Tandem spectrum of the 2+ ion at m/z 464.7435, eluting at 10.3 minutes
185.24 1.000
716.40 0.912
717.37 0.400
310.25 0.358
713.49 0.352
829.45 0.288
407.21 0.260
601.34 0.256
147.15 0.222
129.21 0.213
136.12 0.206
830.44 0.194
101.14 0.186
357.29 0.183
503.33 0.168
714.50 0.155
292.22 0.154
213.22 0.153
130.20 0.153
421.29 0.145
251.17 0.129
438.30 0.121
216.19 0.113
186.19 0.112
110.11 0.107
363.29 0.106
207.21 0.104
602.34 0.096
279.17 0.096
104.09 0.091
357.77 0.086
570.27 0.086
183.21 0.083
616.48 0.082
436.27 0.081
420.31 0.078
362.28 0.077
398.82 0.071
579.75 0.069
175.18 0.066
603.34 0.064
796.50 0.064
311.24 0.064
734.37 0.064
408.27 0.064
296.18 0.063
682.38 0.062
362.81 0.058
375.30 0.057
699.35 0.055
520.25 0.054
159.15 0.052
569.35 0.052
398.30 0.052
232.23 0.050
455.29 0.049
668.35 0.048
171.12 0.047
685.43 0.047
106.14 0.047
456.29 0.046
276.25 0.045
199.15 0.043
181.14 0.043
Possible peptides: {"VIDYQYK": "confident"}
Modified residues: none; Elemental formula: C44H65N9O13; Error: +2.4 ppm; Intensity explained: 52%; From protein: NAD-dependent epimerase/dehydratase (Nmar_0977, A9A3E1); Species: Nitrosopumilus maritimus; Order not shown by the fragments: none
Peak labels: 147.15 = y1, 310.25 = y2, 438.30 = y3, 601.34 = y4, 716.40 = y5, 829.45 = y6, 213.22 = b2, 129.21 = y1-H2O, 292.22 = y2-H2O, 420.31 = y3-H2O, 421.29 = y3-NH3, 699.35 = y5-NH3, 185.24 = a2, 136.12 = imm(Y), 717.37 = y5+i, 830.44 = y6+i

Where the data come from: Organism: Nitrosopumilus maritimus SCM1. Conditions of this sample: strain: SCM1; material: whole cells; medium: trace metal clean medium with 1 mM ammonia. The enzyme used for digestion was trypsin. Instrument of acquisition: Orbitrap Fusion. Low-resolution MS/MS; allow 0.5 m/z on fragment masses.